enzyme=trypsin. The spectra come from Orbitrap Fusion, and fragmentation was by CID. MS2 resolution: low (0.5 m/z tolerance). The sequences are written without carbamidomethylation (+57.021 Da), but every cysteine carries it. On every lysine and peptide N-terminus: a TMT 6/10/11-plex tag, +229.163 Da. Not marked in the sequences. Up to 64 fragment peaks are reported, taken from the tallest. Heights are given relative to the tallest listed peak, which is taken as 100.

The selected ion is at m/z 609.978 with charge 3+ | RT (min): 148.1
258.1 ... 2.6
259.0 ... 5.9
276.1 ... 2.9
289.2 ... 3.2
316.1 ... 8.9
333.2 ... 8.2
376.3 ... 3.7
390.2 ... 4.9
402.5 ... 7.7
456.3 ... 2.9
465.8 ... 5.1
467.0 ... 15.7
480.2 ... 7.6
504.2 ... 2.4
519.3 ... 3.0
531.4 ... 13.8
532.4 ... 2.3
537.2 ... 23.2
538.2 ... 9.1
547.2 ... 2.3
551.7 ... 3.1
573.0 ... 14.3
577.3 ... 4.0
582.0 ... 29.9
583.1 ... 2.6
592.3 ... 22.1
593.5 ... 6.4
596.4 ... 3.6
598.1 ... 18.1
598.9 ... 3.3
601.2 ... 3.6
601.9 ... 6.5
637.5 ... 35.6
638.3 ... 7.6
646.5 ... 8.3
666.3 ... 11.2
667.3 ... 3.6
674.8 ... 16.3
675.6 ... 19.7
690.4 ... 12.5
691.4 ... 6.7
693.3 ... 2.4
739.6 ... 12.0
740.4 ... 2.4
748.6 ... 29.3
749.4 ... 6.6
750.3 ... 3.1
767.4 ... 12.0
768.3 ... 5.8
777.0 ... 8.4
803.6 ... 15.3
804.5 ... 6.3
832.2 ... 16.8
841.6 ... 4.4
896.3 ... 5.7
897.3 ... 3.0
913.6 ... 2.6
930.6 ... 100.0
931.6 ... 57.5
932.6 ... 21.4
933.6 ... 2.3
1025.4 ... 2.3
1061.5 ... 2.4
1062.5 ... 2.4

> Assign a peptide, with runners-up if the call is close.
LLYAIEETEGFGQE [99%]

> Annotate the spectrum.
276.1: y2 | 333.2: y3 | 480.2: y4 | 537.2: y5 | 666.3: y6 | 767.4: y7 | 896.3: y8 | 1025.4: y9 | 456.3: b2 | 690.4: b4 | 803.6: b5 | 467.0: b6^2 | 531.4: b7^2 | 582.0: b8^2 | 646.5: b9^2 | 674.8: b10^2 | 748.6: b11^2 | 777.0: b12^2 | 258.1: y2-H2O | 316.1: y3-NH3 | 519.3: y5-H2O | 573.0: b8-H2O^2 | 637.5: b9-H2O^2 | 739.6: b11-H2O^2 | 832.2: b13-H2O^2 | 538.2: y5 13C | 667.3: y6 13C | 691.4: b4 13C | 768.3: y7 13C | 804.5: b5 13C | 897.3: y8 13C

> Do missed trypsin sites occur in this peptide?
There are none.

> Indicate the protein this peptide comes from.
NEDD4-like E3 ubiquitin-protein ligase WWP2 (WWP2, O00308), residues 857 to 870.

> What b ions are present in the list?
b2, b4, b5, b6, b7, b8, b9, b10, b11 and b12.

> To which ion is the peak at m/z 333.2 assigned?
m/z 333.2 represents y3, namely the last 3 residues (GQE), charge 1+.